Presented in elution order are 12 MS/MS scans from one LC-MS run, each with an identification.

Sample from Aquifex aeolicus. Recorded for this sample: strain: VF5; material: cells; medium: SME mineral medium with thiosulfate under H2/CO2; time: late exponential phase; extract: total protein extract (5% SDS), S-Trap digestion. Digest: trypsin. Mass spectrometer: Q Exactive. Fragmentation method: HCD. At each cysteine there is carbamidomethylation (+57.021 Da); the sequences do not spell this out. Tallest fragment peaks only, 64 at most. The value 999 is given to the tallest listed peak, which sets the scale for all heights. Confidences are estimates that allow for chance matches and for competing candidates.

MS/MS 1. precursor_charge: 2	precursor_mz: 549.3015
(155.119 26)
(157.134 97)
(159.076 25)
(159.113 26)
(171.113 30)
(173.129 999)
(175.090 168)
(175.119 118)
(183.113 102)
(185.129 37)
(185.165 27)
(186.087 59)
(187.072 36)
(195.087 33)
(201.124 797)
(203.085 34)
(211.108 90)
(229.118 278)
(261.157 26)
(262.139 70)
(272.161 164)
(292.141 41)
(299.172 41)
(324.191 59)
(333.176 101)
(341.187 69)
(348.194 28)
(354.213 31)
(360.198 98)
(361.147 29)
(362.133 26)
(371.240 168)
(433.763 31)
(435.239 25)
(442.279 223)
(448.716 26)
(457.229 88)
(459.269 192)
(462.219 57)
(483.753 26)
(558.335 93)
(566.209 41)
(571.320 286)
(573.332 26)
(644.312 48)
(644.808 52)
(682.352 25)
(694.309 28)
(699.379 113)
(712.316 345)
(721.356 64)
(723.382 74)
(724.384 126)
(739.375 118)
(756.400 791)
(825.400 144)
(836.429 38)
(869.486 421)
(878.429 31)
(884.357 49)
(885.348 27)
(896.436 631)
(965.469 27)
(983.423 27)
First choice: EVIGQEAPVR
ID confidence: 0.99
Other candidates: none
Calculated mass: 1096.5877 Da
Mass error: +0.7 ppm
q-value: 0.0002
Taxon: Aquifex aeolicus
Matched peaks:
201.12 → a2
756.40 → y7
869.49 → y8
571.32 → y5
229.12 → b2
442.28 → y4
371.24 → y3
175.12 → y1
739.38 → y7-NH3
699.38 → y6
211.11 → b2-H2O
341.19 → y6-H2O(2+)
324.19 → b3-H2O
186.09 → GQ internal
299.17 → IGQ internal
354.21 → y3-NH3
171.11 → IG internal
682.35 → y6-NH3
Probably mixed in: TVAIYSEADK [z=2] - y2 262.14, b3 272.16, y3 333.18, y4 462.22, y6 712.32, y7 825.40, y8 896.44

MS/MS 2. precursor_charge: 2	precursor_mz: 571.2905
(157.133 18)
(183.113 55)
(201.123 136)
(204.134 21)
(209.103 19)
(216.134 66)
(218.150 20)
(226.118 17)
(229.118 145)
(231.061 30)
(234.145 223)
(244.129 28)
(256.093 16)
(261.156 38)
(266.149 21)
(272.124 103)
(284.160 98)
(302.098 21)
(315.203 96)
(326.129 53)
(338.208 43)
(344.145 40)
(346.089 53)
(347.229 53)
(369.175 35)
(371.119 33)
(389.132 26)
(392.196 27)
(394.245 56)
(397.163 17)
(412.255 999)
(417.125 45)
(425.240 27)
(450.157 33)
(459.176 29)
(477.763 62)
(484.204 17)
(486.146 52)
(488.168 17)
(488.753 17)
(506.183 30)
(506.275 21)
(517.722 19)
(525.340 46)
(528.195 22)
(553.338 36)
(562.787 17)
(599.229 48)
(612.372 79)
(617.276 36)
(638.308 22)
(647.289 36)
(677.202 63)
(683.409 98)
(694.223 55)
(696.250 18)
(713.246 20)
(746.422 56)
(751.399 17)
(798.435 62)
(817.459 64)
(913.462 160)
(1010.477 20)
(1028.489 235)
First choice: IDDDASIPPAK
ID confidence: 0.99
Other candidates: none
Calculated mass: 1140.5663 Da
Mass error: +0.2 ppm
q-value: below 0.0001
Taxon: Aquifex aeolicus
Matched peaks:
412.26 → y4
1028.49 → y10
913.46 → y9
229.12 → b2
201.12 → a2
683.41 → y7
315.20 → y3
612.37 → y6
798.44 → y8
394.25 → y4-H2O
346.09 → DDD internal
599.23 → b6-H2O
525.34 → y5
417.13 → DDDA internal
344.15 → b3
231.06 → DD internal
459.18 → b4
389.13 → DDAS internal
266.15 → PPA internal
302.10 → DDA internal
1010.48 → y10-H2O
218.15 → y2

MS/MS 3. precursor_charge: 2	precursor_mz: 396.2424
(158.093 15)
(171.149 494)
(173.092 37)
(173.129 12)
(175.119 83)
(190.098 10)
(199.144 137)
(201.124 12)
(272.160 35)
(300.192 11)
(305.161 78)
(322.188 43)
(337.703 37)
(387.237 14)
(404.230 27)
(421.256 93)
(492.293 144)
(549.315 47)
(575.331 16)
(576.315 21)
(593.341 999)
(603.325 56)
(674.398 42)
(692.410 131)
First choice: VVTAVFR
ID confidence: 0.99
Other candidates: none
Calculated mass: 790.4701 Da
Mass error: +0.2 ppm
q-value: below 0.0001
Taxon: Aquifex aeolicus
Matched peaks:
593.34 → y5
171.15 → a2
492.29 → y4
199.14 → b2
692.41 → y6
421.26 → y3
175.12 → y1
305.16 → y2-NH3
322.19 → y2
674.40 → y6-H2O
173.09 → TA internal
337.70 → y6-H2O(2+)
272.16 → VTA internal
404.23 → y3-NH3
576.32 → y5-NH3
575.33 → y5-H2O
158.09 → y1-NH3
387.24 → precursor-H2O(2+)
201.12 → VT internal
173.13 → VT-CO internal
300.19 → b3

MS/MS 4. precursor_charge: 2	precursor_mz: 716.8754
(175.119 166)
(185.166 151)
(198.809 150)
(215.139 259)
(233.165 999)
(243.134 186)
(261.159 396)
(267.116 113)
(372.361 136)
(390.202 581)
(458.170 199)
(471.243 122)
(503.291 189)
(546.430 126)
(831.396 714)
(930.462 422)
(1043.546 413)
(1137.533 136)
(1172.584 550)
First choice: FIELVNNNENVK
ID confidence: 0.90
Other candidates: none
Calculated mass: 1431.7358 Da
Mass error: +0.3 ppm
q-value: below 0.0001
Taxon: Aquifex aeolicus
Matched peaks:
233.17 → a2
831.40 → y7
390.20 → b3
1172.58 → y10
930.46 → y8
1043.55 → y9
261.16 → b2
215.14 → IE-CO internal
503.29 → b4
243.13 → IE internal

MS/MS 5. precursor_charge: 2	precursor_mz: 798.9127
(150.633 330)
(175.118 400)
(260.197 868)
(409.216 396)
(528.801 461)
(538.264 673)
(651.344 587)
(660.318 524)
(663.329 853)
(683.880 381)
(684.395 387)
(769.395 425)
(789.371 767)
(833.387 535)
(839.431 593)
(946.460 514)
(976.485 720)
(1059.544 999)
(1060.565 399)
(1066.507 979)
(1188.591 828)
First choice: TAVHEILEVDDDIK
ID confidence: 0.90
Other candidates: none
Calculated mass: 1595.8043 Da
Mass error: +4.1 ppm
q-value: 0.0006
Taxon: Aquifex aeolicus
Matched peaks:
1059.54 → y9
260.20 → y2
663.33 → y11(2+)
1188.59 → y10
538.26 → b5
651.34 → b6
833.39 → y7
660.32 → b12-H2O(2+)
946.46 → y8
409.22 → b4

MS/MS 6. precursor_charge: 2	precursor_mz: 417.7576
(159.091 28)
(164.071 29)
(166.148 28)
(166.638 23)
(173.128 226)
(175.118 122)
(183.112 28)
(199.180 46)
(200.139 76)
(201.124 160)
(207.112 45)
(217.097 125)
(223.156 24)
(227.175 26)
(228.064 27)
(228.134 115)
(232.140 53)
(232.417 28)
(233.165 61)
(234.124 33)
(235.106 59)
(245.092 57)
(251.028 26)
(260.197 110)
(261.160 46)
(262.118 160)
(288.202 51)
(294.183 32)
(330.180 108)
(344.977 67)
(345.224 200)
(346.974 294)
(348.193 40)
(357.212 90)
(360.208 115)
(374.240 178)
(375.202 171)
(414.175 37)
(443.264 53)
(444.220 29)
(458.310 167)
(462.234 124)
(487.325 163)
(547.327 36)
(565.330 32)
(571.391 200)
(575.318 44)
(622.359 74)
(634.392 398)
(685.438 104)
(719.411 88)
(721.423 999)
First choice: ISFLNLK
ID confidence: 0.99
Other candidates: none
Calculated mass: 833.5011 Da
Mass error: -0.5 ppm
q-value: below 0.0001
Taxon: Aquifex aeolicus
Matched peaks:
721.42 → y6
634.39 → y5
173.13 → a2
374.24 → y3
487.33 → y4
201.12 → b2
217.10 → SF-H2O internal
462.23 → SFLN internal
228.13 → LN internal
260.20 → y2
330.18 → b3-H2O
357.21 → y3-NH3
200.14 → LN-CO internal
233.17 → FL-CO internal
235.11 → SF internal
443.26 → b4-H2O
261.16 → FL internal
207.11 → SF-CO internal
575.32 → b5
348.19 → b3
547.33 → a5
183.11 → b2-H2O
Probably mixed in: FNLLIGR [z=2] - y1 175.12, y2 232.14, b2 262.12, y3 345.22, b3 375.20, y4 458.31, y5 571.39, y6 685.44

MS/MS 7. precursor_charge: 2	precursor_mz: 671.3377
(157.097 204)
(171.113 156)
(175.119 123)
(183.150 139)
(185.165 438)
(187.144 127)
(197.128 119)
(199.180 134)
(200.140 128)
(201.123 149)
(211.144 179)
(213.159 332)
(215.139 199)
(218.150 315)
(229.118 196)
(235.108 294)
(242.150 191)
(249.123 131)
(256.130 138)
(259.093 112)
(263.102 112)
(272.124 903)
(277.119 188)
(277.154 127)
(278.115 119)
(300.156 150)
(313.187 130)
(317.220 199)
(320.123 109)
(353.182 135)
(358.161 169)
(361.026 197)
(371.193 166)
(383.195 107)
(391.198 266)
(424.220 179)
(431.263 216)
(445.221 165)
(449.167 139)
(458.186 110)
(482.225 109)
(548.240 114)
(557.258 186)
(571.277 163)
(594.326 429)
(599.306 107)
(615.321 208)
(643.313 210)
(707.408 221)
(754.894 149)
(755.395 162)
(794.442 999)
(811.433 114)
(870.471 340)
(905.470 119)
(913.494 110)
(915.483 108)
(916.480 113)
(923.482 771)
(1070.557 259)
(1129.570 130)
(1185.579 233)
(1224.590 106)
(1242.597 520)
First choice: VGDFESLYNVAK
ID confidence: 0.99
Other candidates: none
Calculated mass: 1340.6612 Da
Mass error: -0.3 ppm
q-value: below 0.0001
Taxon: Aquifex aeolicus
Matched peaks:
794.44 → y7
272.12 → b3
923.48 → y8
1242.60 → y11
594.33 → y5
218.15 → y2
235.11 → DF-CO internal
391.20 → LYN internal
1070.56 → y9
1185.58 → y10
707.41 → y6
431.26 → y4
157.10 → b2
317.22 → y3
277.12 → FE internal
171.11 → VA internal
201.12 → y2-NH3
449.17 → GDFE internal
249.12 → FE-CO internal
200.14 → y2-H2O
277.15 → LY internal
905.47 → y8-H2O
278.12 → YN internal
548.24 → b5
263.10 → DF internal
320.12 → GDF internal
1224.59 → y11-H2O

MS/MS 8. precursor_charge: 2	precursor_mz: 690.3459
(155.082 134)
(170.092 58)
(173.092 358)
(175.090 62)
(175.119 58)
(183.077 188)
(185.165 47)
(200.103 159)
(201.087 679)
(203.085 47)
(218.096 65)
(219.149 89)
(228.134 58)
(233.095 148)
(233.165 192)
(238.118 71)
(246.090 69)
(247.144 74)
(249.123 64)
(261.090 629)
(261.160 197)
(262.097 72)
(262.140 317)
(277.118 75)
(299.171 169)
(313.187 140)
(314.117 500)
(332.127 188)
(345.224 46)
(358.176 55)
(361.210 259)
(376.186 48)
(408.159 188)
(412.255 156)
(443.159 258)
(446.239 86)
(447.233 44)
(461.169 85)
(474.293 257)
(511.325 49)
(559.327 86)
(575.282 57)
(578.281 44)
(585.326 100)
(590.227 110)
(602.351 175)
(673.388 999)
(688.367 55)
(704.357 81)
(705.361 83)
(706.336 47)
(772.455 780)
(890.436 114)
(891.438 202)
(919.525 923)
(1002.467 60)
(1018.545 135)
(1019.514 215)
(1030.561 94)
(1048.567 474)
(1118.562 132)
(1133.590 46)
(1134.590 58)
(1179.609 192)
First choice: EAMEFVAQIVDK
ID confidence: 0.99
Other candidates: none
Calculated mass: 1378.6803 Da
Mass error: -2.2 ppm
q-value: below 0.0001
Taxon: Aquifex aeolicus
Matched peaks:
673.39 → y6
919.53 → y8
772.46 → y7
201.09 → b2
261.09 → ME internal
314.12 → b3-H2O
1048.57 → y9
173.09 → a2
262.14 → y2
361.21 → y3
443.16 → b4-H2O
474.29 → y4
1179.61 → y10
332.13 → b3
408.16 → MEF internal
183.08 → b2-H2O
602.35 → y5
299.17 → VAQ internal
200.10 → AQ internal
412.26 → VAQI internal
233.10 → ME-CO internal
313.19 → AQI internal
1118.56 → b10
590.23 → b5-H2O
585.33 → y5-NH3
1030.56 → y9-H2O
219.15 → FV-CO internal
446.24 → FVAQ internal
461.17 → b4
277.12 → EF internal
247.14 → FV internal
249.12 → EF-CO internal
175.09 → AM-CO internal
1002.47 → b9-NH3
358.18 → EFV-H2O internal
376.19 → EFV internal
203.09 → AM internal

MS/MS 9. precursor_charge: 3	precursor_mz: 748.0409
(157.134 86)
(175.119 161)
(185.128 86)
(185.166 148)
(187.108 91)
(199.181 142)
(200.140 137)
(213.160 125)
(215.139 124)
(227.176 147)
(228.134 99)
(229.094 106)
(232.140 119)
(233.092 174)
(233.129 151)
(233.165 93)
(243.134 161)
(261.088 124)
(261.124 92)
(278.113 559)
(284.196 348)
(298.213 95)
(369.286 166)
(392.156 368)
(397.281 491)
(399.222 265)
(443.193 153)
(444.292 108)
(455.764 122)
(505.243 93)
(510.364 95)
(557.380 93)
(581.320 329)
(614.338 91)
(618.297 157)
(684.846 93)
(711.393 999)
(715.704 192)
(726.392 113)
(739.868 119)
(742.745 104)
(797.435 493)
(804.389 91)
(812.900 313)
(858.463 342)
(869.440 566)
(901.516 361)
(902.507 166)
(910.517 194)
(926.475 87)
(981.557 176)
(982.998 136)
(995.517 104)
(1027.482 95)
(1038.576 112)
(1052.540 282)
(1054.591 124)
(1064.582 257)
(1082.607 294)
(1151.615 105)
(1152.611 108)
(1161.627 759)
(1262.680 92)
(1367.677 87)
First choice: YNNILEQSEVGHFPPWVGR
ID confidence: 0.99
Other candidates: none
Calculated mass: 2241.0967 Da
Mass error: +1.9 ppm
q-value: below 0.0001
Taxon: Aquifex aeolicus
Matched peaks:
711.39 → y6
869.44 → y15(2+)
278.11 → b2
392.16 → b3
858.46 → y7
812.90 → y14(2+)
1052.54 → y9
175.12 → y1
983.00 → y17(2+)
261.09 → b2-NH3
232.14 → y2
739.87 → y13-NH3(2+)
1152.61 → y10+i
1151.62 → y10
995.52 → y8
505.24 → b4
614.34 → y5
804.39 → y14-NH3(2+)
1367.68 → y12
Probably mixed in: MREPIVAIATPYGESAIGIVR [z=3] - y4 444.29, y5 557.38, b6 726.39, b7 797.44, y9 901.52, b8 910.52, b9 981.56, b10 1082.61, y11 1161.63, y12 1262.68

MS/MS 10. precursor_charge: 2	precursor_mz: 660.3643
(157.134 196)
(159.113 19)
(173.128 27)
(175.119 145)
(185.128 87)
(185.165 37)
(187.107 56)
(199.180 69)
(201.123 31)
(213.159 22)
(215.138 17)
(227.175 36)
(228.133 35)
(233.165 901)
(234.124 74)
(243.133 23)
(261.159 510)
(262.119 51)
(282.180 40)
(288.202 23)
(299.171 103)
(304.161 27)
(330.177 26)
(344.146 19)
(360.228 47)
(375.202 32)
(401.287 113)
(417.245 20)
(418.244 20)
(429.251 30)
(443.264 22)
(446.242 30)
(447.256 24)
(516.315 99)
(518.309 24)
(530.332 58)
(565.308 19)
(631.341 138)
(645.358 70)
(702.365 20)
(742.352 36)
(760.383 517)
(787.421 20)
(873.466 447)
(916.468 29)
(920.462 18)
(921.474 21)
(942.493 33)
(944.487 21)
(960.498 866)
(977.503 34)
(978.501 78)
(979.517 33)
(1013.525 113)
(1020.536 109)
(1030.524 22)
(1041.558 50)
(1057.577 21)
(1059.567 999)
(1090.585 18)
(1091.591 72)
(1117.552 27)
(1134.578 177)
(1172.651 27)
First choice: FIVSLEDDLLR
ID confidence: 0.99
Other candidates: none
Calculated mass: 1318.7133 Da
Mass error: +0.6 ppm
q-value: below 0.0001
Taxon: Aquifex aeolicus
Matched peaks:
1059.57 → y9
233.17 → a2
960.50 → y8
760.38 → y6
261.16 → b2
873.47 → y7
175.12 → y1
631.34 → y5
401.29 → y3
516.32 → y4
199.18 → LL-CO internal
187.11 → VS internal
1041.56 → y9-H2O
360.23 → b3
185.17 → IV-CO internal
227.18 → LL internal
942.49 → y8-H2O
201.12 → SL internal
429.25 → b4-H2O
1172.65 → y10
173.13 → SL-CO internal
447.26 → b4
288.20 → y2
243.13 → LE internal
213.16 → IV internal
159.11 → VS-CO internal
344.15 → DDL internal
215.14 → LE-CO internal

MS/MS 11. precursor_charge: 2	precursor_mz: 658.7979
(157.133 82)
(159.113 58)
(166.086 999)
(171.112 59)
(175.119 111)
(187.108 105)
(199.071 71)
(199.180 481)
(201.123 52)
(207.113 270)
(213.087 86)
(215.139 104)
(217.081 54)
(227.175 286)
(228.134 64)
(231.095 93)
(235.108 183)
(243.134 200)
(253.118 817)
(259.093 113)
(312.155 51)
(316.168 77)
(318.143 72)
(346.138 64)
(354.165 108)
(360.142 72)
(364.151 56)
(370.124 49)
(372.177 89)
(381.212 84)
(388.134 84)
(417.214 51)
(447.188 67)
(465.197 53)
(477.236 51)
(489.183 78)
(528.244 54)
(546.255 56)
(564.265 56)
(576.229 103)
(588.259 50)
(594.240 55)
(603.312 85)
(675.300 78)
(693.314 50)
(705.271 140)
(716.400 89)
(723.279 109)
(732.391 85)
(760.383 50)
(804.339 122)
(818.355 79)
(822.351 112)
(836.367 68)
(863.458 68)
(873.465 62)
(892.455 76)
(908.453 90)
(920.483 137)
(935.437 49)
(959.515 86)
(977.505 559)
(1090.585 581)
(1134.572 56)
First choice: VSFTEEELESF
ID confidence: 0.99
Other candidates: none
Calculated mass: 1315.5820 Da
Mass error: -0.6 ppm
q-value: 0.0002
Taxon: Aquifex aeolicus
Matched peaks:
166.09 → y1
253.12 → y2
235.11 → y2-H2O
804.34 → b7-H2O
822.35 → b7
354.17 → EEL-H2O internal
187.11 → b2
372.18 → EEL internal
388.13 → EEE internal
489.18 → TEEE internal
675.30 → b6-H2O
316.17 → b3-H2O
360.14 → TEE internal
159.11 → a2
564.27 → b5
546.26 → b5-H2O
364.15 → y3-H2O
465.20 → SFTE internal
477.24 → y4-H2O
417.21 → b4-H2O
693.31 → b6
370.12 → EEE-H2O internal
935.44 → b8

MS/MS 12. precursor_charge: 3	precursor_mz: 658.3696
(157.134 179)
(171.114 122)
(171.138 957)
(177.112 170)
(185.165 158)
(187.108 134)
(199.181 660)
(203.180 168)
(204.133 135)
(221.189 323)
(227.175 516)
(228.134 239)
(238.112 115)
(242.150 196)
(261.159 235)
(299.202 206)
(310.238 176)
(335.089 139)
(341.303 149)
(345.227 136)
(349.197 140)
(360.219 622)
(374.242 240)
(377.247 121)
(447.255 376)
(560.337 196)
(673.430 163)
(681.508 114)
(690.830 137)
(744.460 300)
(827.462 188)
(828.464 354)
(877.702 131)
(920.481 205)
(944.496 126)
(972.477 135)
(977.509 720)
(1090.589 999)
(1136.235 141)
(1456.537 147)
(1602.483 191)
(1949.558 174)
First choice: LNTPAEVYDLLALIGSVGK
ID confidence: 0.90
Other candidates: none
Calculated mass: 1972.0881 Da
Mass error: -0.6 ppm
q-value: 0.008
Taxon: Aquifex aeolicus
Matched peaks:
447.26 → y5
744.46 → y8
228.13 → b2
560.34 → y6
673.43 → y7
204.13 → y2
187.11 → y2-NH3